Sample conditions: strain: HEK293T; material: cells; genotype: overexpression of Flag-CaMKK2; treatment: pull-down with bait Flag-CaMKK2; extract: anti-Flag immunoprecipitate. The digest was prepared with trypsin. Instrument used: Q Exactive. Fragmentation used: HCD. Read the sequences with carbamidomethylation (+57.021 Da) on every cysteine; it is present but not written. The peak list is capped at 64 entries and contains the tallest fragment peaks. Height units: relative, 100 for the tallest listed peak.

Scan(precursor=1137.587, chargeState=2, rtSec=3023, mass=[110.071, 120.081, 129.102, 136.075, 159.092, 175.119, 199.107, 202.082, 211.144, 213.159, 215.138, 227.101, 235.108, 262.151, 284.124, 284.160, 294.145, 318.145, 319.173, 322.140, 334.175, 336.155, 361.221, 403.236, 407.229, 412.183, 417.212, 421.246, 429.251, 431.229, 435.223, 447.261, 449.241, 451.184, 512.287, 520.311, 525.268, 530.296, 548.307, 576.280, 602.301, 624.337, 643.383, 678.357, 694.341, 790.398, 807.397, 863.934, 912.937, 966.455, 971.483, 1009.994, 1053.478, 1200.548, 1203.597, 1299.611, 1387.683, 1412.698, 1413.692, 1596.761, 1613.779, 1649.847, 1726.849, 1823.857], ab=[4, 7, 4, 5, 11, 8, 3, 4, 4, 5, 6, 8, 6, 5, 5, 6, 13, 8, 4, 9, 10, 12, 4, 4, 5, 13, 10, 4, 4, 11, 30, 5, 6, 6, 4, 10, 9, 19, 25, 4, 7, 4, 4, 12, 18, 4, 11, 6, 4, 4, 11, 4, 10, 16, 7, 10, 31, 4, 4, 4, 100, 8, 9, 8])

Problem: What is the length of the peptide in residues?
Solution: Length: 21 residues.

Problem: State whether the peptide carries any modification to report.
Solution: None.

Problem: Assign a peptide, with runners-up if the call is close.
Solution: ITSFVIPEPSPTSQTIQEGSR 99%

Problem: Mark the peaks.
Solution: 1613.78: y15, 1387.68: y13, 435.22: internal TSFV, 548.31: b5, 530.30: b5-18, 694.34: y13^2, 336.16: internal TSF, 807.40: y15^2, 431.23: b4-18, 334.18: internal SFV, 520.31: a5, 1726.85: y16, 227.10: internal PE, 175.12: y1, 318.15: internal TSF-18, 1203.60: y11, 602.30: y11^2, 120.08: imm F, 863.93: y16^2, 215.14: b2, 235.11: internal SF, 449.24: b4, 284.16: b3-18, 262.15: y2, 213.16: internal VI, 447.26: internal SFVI, 790.40: y7, 421.25: a4, 576.28: y5, 1596.76: y15-17, 319.17: y3, 643.38: b6-18, 211.14: internal IP, 199.11: internal PT

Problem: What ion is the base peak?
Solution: Ion y15 is the peak at m/z 1613.779: the last 15 residues (PEPSPTSQTIQEGSR), charge 1+.

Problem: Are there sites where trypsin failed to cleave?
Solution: None were missed.

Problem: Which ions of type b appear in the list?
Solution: b2, b4 and b5.